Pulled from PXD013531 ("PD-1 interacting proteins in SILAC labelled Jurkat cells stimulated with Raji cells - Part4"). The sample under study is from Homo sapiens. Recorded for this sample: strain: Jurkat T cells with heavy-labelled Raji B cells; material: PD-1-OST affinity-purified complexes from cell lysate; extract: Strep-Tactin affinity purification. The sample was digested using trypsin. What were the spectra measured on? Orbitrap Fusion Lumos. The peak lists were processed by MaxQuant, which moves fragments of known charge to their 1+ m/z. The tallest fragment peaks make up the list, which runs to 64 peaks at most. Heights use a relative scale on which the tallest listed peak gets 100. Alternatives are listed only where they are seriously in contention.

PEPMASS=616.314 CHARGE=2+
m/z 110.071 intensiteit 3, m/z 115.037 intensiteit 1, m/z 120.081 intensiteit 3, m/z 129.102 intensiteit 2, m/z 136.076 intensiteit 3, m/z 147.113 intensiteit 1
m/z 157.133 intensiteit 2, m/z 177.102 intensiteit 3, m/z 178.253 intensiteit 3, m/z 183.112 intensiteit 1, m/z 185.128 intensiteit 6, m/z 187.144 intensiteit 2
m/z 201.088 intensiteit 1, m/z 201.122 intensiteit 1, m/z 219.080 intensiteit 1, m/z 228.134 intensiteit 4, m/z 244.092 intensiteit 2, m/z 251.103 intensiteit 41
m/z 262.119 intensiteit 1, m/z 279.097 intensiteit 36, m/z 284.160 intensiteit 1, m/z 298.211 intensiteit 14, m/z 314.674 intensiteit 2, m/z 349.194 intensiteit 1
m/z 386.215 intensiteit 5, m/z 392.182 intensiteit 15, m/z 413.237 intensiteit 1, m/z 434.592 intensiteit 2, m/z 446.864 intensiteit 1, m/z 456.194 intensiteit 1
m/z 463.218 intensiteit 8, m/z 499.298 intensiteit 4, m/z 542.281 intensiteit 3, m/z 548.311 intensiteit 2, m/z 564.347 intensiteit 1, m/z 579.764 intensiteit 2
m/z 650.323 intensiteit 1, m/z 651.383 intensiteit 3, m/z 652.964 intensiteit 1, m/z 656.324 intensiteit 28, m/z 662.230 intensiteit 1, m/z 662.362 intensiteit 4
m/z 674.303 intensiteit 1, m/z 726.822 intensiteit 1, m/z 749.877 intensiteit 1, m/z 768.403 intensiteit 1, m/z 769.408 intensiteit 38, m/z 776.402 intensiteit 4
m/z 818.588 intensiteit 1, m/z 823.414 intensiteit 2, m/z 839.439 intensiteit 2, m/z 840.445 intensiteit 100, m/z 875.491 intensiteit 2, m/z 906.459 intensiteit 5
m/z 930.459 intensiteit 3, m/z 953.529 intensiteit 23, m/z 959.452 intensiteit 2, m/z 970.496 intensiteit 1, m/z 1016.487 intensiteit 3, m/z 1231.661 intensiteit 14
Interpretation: DYIALNEDLR(+10)
Confidence in the match: firm, 98%
Molecular formula: C47[13C]6H84N10[15N]4O19
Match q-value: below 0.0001
Neutral mass: 1230.613 Da
Fragment matches:
| m/z | ion |
|---|---|
| 136.076 | Imm-Y |
| 185.128 | y1 |
| 228.134 | internal LN |
| 244.092 | internal NE |
| 251.103 | a2 |
| 279.097 | b2 |
| 298.211 | y2 |
| 392.182 | b3 |
| 413.237 | y3 |
| 463.218 | b4 |
| 542.281 | y4 |
| 656.324 | y5 |
| 769.408 | y6 |
| 823.414 | y7-17 |
| 840.445 | y7 |
| 953.529 | y8 |